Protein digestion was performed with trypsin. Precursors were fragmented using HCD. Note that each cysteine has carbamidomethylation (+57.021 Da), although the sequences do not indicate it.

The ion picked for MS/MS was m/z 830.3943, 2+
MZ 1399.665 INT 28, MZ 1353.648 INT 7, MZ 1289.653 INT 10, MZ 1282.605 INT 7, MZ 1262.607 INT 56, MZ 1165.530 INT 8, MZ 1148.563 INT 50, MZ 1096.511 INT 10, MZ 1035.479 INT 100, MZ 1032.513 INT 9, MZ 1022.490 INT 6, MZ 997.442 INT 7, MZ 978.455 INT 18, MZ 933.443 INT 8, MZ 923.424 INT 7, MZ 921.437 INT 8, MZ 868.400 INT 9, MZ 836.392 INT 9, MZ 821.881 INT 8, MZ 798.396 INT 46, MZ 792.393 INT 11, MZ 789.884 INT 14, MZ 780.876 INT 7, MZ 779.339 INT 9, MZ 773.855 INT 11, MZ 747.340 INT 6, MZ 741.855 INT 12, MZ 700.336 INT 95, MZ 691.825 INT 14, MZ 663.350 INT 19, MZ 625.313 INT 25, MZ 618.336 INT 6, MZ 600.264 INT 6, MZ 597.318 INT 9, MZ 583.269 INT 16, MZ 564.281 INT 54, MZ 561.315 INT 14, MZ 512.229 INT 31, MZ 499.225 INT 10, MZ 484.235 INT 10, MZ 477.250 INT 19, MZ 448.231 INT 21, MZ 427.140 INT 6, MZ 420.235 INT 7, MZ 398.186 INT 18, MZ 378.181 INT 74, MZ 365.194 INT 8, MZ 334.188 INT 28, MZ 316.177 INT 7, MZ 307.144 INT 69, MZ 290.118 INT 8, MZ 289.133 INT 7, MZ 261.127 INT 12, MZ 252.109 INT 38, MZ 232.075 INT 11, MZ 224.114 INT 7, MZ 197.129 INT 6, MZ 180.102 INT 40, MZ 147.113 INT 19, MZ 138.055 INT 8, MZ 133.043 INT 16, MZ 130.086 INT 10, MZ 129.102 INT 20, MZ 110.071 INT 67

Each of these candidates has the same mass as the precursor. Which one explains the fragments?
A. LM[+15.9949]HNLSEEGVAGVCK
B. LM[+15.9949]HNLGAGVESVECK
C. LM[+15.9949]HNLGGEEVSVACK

C.

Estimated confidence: almost certain
Fragment annotation: 110.07 = immonium H, 129.10 = y1-H2O, 130.09 = y1-NH3, 133.04 = immonium C(cam), 147.11 = y1, 197.13 = b2-CH4SO, 224.11 = int(HN-CO), 232.08 = int(AC), 252.11 = int(HN), 261.13 = b2, 289.13 = y2-H2O, 290.12 = y2-NH3, 307.14 = y2, 334.19 = b3-CH4SO, 365.19 = int(HNL), 378.18 = y3, 398.19 = b3, 448.23 = b4-CH4SO, 477.25 = y4, 484.24 = a4, 499.23 = b9++, 512.23 = b4, 561.32 = b5-CH4SO, 564.28 = y5, 583.27 = b11-H2O++, 597.32 = a5, 618.34 = b6-CH4SO, 625.31 = b5, 663.35 = y6, 691.83 = y13-NH3++, 700.34 = y13++, 741.86 = y14-CH4SO++, 773.86 = y14++, 792.39 = y7, 798.40 = prec-CH4SO++, 821.88 = prec-NH3++, 868.40 = b8, 921.44 = y8, 933.44 = b9-CH4SO, 978.46 = y9, 997.44 = b9, 1032.51 = b10-CH4SO, 1035.48 = y10, 1096.51 = b10, 1148.56 = y11, 1165.53 = b11-H2O, 1262.61 = y12, 1282.61 = b12, 1289.65 = b13-CH4SO, 1353.65 = b13, 1399.67 = y13